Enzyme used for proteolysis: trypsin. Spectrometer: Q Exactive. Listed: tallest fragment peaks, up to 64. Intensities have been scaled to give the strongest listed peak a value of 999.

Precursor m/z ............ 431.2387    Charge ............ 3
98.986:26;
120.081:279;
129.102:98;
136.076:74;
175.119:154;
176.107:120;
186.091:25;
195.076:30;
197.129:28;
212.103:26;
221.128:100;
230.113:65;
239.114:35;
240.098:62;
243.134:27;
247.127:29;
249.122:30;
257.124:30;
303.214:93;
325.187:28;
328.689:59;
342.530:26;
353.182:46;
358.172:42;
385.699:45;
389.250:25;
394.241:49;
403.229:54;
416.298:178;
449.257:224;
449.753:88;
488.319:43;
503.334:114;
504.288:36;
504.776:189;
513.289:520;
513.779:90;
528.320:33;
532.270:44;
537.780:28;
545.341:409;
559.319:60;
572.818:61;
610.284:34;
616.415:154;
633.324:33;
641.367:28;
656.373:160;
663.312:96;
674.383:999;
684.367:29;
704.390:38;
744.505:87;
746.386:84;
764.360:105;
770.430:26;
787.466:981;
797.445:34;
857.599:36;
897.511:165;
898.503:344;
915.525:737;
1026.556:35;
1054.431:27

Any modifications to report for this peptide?
No modifications to list.

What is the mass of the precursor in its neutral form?
M = (m/z − 1.00728) × 3 = 1290.694 Da.

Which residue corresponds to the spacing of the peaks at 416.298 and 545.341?
Between the peaks lies a gap of 129.043, matching glutamate (E), for which the residue mass is 129.043.

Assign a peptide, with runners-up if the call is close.
FTQQIEELKR
Confidence in the match: high

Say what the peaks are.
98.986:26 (?);
120.081:279 (immonium F);
129.102:98 (?);
136.076:74 (?);
175.119:154 (y(1)+);
176.107:120 (?);
186.091:25 (?);
195.076:30 (?);
197.129:28 (?);
212.103:26 (TQ-H2O internal);
221.128:100 (a(2)+);
230.113:65 (TQ internal);
239.114:35 (?);
240.098:62 (?);
243.134:27 (IE internal);
247.127:29 (?);
249.122:30 (b(2)+);
257.124:30 (QQ internal);
303.214:93 (y(2)+);
325.187:28 (?);
328.689:59 (y(5)-H2O++);
342.530:26 (?);
353.182:46 (?);
358.172:42 (TQQ internal);
385.699:45 (?);
389.250:25 (?);
394.241:49 (y(6)++);
403.229:54 (?);
416.298:178 (y(3)+);
449.257:224 (y(7)-H2O++);
449.753:88 (y(7)-NH3++);
488.319:43 (?);
503.334:114 (?);
504.288:36 (?);
504.776:189 (?);
513.289:520 (y(8)-H2O++);
513.779:90 (y(8)-NH3++);
528.320:33 (?);
532.270:44 (?);
537.780:28 (?);
545.341:409 (y(4)+);
559.319:60 (?);
572.818:61 (y(9)++);
610.284:34 (?);
616.415:154 (?);
633.324:33 (?);
641.367:28 (?);
656.373:160 (y(5)-H2O+);
663.312:96 (?);
674.383:999 (y(5)+);
684.367:29 (?);
704.390:38 (?);
744.505:87 (?);
746.386:84 (?);
764.360:105 (?);
770.430:26 (?);
787.466:981 (y(6)+);
797.445:34 (?);
857.599:36 (?);
897.511:165 (y(7)-H2O+);
898.503:344 (y(7)-NH3+);
915.525:737 (y(7)+);
1026.556:35 (y(8)-NH3+);
1054.431:27 (?)

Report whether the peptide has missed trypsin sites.
1 in total, after K9.